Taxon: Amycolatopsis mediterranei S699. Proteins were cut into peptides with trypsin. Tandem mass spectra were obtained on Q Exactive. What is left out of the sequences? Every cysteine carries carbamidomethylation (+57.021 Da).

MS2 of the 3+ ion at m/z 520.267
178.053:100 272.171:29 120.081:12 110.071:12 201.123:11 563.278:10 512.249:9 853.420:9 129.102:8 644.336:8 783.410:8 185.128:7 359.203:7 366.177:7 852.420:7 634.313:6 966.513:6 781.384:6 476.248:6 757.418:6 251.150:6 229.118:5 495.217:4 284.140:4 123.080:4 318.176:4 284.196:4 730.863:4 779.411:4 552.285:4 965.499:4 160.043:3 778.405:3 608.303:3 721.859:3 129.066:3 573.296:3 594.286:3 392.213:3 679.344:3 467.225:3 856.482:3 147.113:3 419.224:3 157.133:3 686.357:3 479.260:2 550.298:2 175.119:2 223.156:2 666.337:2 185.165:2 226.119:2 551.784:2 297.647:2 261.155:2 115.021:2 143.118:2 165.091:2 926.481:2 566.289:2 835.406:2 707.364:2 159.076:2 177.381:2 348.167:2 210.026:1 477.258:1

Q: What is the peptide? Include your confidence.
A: VEDLHLAFASGTGNK (prob. 99%)

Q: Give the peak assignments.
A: 147.113 -> y1 | 261.155 -> y2 | 318.176 -> y3 | 419.224 -> y4 | 476.248 -> y5 | 563.278 -> y6 | 634.313 -> y7 | 781.384 -> y8 | 852.420 -> y9 | 965.499 -> y10 | 551.784 -> y11^2+ | 229.118 -> b2 | 594.286 -> b5 | 297.647 -> b5^2+ | 707.364 -> b6 | 778.405 -> b7 | 129.102 -> y1-18 | 201.123 -> a2 | 566.289 -> a5 | 366.177 -> internal DLH | 479.260 -> internal DLHL | 495.217 -> internal EDLH | 110.071 -> imm(H) | 120.081 -> imm(F)

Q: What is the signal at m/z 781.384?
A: The ion observed at m/z 781.384 is y8. It represents the last 8 residues (FASGTGNK), charge 1+.

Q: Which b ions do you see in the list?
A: b2, b5, b6 and b7.

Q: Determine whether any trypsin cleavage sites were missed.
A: No missed cleavages.

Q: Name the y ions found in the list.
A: y1, y2, y3, y4, y5, y6, y7, y8, y9, y10 and y11.